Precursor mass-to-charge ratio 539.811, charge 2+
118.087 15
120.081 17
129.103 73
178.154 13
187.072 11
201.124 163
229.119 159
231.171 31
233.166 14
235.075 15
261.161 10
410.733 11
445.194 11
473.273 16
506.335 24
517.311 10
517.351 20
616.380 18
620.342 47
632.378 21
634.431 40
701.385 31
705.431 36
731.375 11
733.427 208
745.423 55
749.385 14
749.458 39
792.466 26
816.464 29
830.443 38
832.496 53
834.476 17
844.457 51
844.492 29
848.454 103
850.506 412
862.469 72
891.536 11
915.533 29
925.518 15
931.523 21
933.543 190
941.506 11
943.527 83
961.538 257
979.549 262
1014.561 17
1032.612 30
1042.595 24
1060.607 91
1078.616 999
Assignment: VETDKKFIV, probability 0.99
Modified residues: none; Calculated monoisotopic mass: 1077.6070 Da; Source protein: Ral GTPase-activating protein subunit alpha-2 (RALGAPA2, Q2PPJ7); Protein positions: 1249-1257; Taxon: Homo sapiens; Neutral mass: 1077.607 Da; Order not fixed by the main ion series: none
Labelled peaks: 118.087 = y1; 120.081 = imm F; 201.124 = a2; 229.119 = b2; 231.171 = y2; 233.166 = internal FI-CO; 261.161 = internal FI; 445.194 = b4; 473.273 = internal TDKK; 506.335 = y4; 517.351 = internal KKFI; 634.431 = y5; 701.385 = b6; 749.458 = y6; 830.443 = b7-H2O; 832.496 = y7-H2O; 848.454 = b7; 850.506 = y7; 933.543 = a8; 943.527 = b8-H2O; 961.538 = b8; 979.549 = y8; 1078.616 = prec

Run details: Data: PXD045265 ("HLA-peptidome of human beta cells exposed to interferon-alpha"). In terms of species, the sample is from Homo sapiens. Sample details: strain: ECN90 beta-cell line; material: pancreatic beta cells; treatment: interferon-alpha; fraction: odd HPLC fractions pool. No digest: the peptides were measured without adding a protease. Acquired on Q Exactive HF.